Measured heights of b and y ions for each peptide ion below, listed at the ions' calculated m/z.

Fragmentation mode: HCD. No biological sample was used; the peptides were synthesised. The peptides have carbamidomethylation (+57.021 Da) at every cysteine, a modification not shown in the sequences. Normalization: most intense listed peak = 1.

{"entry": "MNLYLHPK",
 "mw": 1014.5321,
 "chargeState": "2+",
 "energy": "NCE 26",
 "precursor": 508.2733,
 "peak_list": [[147.113,0.016,"y_1"],[244.166,0.496,"y_2"],[246.091,0.957,"b_2"],[359.175,0.279,"b_3"],[381.224,0.231,"y_3"],[385.732,0.085,"y_6^2"],[442.753,0.225,"y_7^2"],[494.309,0.405,"y_4"],[522.238,0.058,"b_4"],[635.322,0.019,"b_5"],[657.372,0.751,"y_5"],[770.456,1.000,"y_6"],[772.381,0.146,"b_6"],[884.499,0.601,"y_7"]]}

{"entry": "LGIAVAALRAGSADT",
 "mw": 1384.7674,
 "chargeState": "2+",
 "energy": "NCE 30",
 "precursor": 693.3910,
 "peak_list": [[120.066,0.041,"y_1"],[171.113,0.130,"b_2"],[235.092,0.085,"y_2"],[284.197,0.376,"b_3"],[306.130,0.011,"y_3"],[355.234,0.377,"b_4"],[393.162,0.015,"y_4"],[450.183,0.013,"y_5"],[454.302,0.098,"b_5"],[521.220,0.035,"y_6"],[525.340,0.054,"b_6"],[551.796,0.008,"y_12^2"],[596.377,0.043,"b_7"],[633.862,0.009,"b_14^2"],[677.321,0.170,"y_7"],[790.405,0.237,"y_8"],[861.442,0.484,"y_9"],[865.562,0.098,"b_9"],[932.480,1.000,"y_10"],[936.599,0.037,"b_10"],[993.620,0.044,"b_11"],[1031.548,0.443,"y_11"],[1080.652,0.032,"b_12"],[1102.585,0.382,"y_12"],[1151.690,0.034,"b_13"],[1215.669,0.012,"y_13"],[1266.716,0.011,"b_14"],[1272.691,0.047,"y_14"]]}

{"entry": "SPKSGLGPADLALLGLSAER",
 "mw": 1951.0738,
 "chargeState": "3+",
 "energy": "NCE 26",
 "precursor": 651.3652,
 "peak_list": [[157.097,0.002,"b_3^2"],[175.119,0.024,"y_1"],[185.092,0.003,"b_2"],[304.162,0.022,"y_2"],[313.187,0.023,"b_3"],[362.703,0.003,"b_8^2"],[373.214,0.024,"y_7^2"],[375.199,0.079,"y_3"],[398.222,0.013,"b_9^2"],[400.219,0.002,"b_4"],[429.756,0.015,"y_8^2"],[455.735,0.135,"b_10^2"],[457.241,0.004,"b_5"],[462.231,0.164,"y_4"],[465.274,0.004,"y_9^2"],[512.277,0.130,"b_11^2"],[521.816,0.003,"y_10^2"],[547.796,0.284,"b_12^2"],[570.325,0.047,"b_6"],[575.315,0.155,"y_5"],[604.338,0.269,"b_13^2"],[627.346,0.054,"b_7"],[632.336,1.000,"y_6"],[660.880,0.114,"b_14^2"],[689.390,0.052,"b_15^2"],[724.399,0.004,"b_8"],[745.420,0.377,"y_7"],[745.932,0.019,"b_16^2"],[789.448,0.013,"b_17^2"],[795.436,0.019,"b_9"],[820.454,0.003,"y_17^2"],[858.504,0.194,"y_8"],[910.463,0.080,"b_10"],[929.541,0.110,"y_9"],[1023.547,0.032,"b_11"],[1042.625,0.011,"y_10"],[1094.584,0.089,"b_12"],[1157.652,0.009,"y_11"],[1207.668,0.055,"b_13"]]}

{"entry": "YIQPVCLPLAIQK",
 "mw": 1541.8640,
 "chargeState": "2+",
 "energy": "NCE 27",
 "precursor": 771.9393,
 "peak_list": [[147.113,0.019,"y_1"],[275.171,0.053,"y_2"],[277.155,0.202,"b_2"],[388.255,0.027,"y_3"],[405.213,0.261,"b_3"],[459.293,0.033,"y_4"],[471.776,0.007,"y_8^2"],[502.266,0.005,"b_4"],[521.310,0.011,"y_9^2"],[569.836,0.206,"y_10^2"],[572.377,0.005,"y_5"],[601.334,0.007,"b_5"],[633.866,0.123,"y_11^2"],[669.429,0.261,"y_6"],[761.365,0.004,"b_6"],[782.513,0.071,"y_7"],[874.449,0.014,"b_7"],[942.544,0.129,"y_8"],[1041.613,0.039,"y_9"],[1138.665,1.000,"y_10"],[1155.623,0.012,"b_10"],[1266.724,0.048,"y_11"],[1268.707,0.004,"b_11"]]}

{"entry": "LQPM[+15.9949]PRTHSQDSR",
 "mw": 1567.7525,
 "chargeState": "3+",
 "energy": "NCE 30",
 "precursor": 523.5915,
 "peak_list": [[175.119,0.007,"y_1"],[242.150,0.151,"b_2"],[262.151,0.129,"y_2"],[505.237,0.008,"y_4"],[542.268,0.089,"y_9^2"],[592.269,0.011,"y_5"],[615.786,0.007,"y_10^2"],[664.312,1.000,"y_11^2"],[728.341,0.017,"y_12^2"],[830.375,0.006,"y_7"]]}

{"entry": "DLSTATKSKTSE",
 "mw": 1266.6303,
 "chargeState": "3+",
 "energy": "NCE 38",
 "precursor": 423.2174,
 "peak_list": [[148.060,0.938,"y_1"],[229.118,0.326,"b_2"],[235.092,0.801,"y_2"],[316.150,0.066,"b_3"],[336.140,0.183,"y_3"],[340.185,0.183,"y_6^2"],[359.193,0.040,"b_7^2"],[390.709,0.349,"y_7^2"],[426.227,0.485,"y_8^2"],[464.235,0.395,"y_4"],[476.751,0.318,"y_9^2"],[520.267,0.369,"y_10^2"],[551.267,1.000,"y_5"],[679.362,0.629,"y_6"],[780.410,0.564,"y_7"],[851.447,0.389,"y_8"]]}

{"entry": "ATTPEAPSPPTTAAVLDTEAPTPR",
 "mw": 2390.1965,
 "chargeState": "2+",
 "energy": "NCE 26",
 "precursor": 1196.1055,
 "peak_list": [[272.172,0.030,"y_2"],[470.272,0.114,"y_4"],[500.235,0.059,"b_5"],[541.309,0.112,"y_5"],[571.272,0.271,"b_6"],[668.325,0.025,"b_7"],[670.352,0.017,"y_6"],[755.357,0.134,"b_8"],[771.400,0.098,"y_7"],[818.931,0.800,"y_16^2"],[862.447,0.021,"y_17^2"],[886.427,0.088,"y_8"],[910.973,0.552,"y_18^2"],[946.492,0.324,"y_19^2"],[999.511,0.141,"y_9"],[1050.510,0.079,"b_11"],[1059.539,1.000,"y_21^2"],[1098.579,0.065,"y_10"],[1110.063,0.187,"y_22^2"],[1151.558,0.019,"b_12"],[1169.616,0.063,"y_11"],[1240.653,0.061,"y_12"],[1293.632,0.018,"b_14"],[1341.701,0.043,"y_13"],[1442.749,0.021,"y_14"],[1539.801,0.077,"y_15"],[1620.812,0.017,"b_17"],[1636.854,0.450,"y_16"],[1723.886,0.054,"y_17"],[1820.939,0.733,"y_18"],[1891.976,0.037,"y_19"]]}

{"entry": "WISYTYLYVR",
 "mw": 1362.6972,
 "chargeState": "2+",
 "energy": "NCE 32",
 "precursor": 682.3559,
 "peak_list": [[175.119,0.060,"y_1"],[274.187,0.022,"y_2"],[300.171,0.100,"b_2"],[387.203,0.033,"b_3"],[437.251,0.038,"y_3"],[550.335,0.058,"y_4"],[713.398,0.105,"y_5"],[814.446,0.154,"y_6"],[977.509,0.154,"y_7"],[1064.541,1.000,"y_8"],[1177.625,0.122,"y_9"]]}

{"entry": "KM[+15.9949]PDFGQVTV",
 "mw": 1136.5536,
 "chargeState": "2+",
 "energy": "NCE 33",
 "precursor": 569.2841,
 "peak_list": [[118.086,0.164,"y_1"],[219.134,0.996,"y_2"],[276.138,0.194,"b_2"],[318.147,0.019,"b_5^2"],[318.202,0.032,"y_3"],[346.657,0.146,"b_6^2"],[410.687,0.110,"b_7^2"],[460.221,0.021,"b_8^2"],[488.217,0.145,"b_4"],[510.745,0.057,"b_9^2"],[635.286,0.190,"b_5"],[692.307,0.231,"b_6"],[820.366,1.000,"b_7"],[919.434,0.293,"b_8"],[1020.482,0.021,"b_9"]]}

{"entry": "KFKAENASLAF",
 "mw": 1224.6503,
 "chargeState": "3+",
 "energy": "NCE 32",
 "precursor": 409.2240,
 "peak_list": [[166.086,1.000,"y_1"],[237.123,0.084,"y_2"],[276.171,0.043,"b_2"],[395.216,0.041,"b_7^2"],[404.266,0.016,"b_3"],[438.732,0.029,"b_8^2"],[475.303,0.024,"b_4"],[604.345,0.035,"b_5"],[718.388,0.041,"b_6"],[789.425,0.050,"b_7"],[876.457,0.107,"b_8"],[989.541,0.022,"b_9"]]}

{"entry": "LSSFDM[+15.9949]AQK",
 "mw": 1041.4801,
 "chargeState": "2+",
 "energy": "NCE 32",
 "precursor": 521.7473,
 "peak_list": [[147.113,0.673,"y_1"],[201.123,0.725,"b_2"],[275.171,0.142,"y_2"],[346.208,0.130,"y_3"],[493.244,0.302,"y_4"],[608.271,0.513,"y_5"],[755.339,0.492,"y_6"],[842.371,0.992,"y_7"],[929.403,1.000,"y_8"]]}

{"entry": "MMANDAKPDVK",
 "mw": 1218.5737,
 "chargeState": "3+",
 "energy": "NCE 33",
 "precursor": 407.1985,
 "peak_list": [[147.113,0.771,"y_1"],[246.181,1.000,"y_2"],[263.088,0.072,"b_2"],[329.200,0.048,"y_6^2"],[386.714,0.031,"y_7^2"],[443.735,0.068,"y_8^2"],[458.261,0.709,"y_4"],[479.254,0.140,"y_9^2"],[544.774,0.076,"y_10^2"],[586.356,0.103,"y_5"],[657.393,0.134,"y_6"],[772.420,0.135,"y_7"],[886.463,0.080,"y_8"],[957.500,0.049,"y_9"]]}

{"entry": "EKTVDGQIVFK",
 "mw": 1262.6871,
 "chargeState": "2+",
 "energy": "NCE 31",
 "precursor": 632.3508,
 "peak_list": [[147.113,0.566,"y_1"],[258.145,0.301,"b_2"],[294.181,0.425,"y_2"],[359.193,0.183,"b_3"],[393.250,0.182,"y_3"],[573.288,0.129,"b_5"],[691.414,0.360,"y_6"],[806.441,0.532,"y_7"],[905.509,0.432,"y_8"],[1006.557,1.000,"y_9"]]}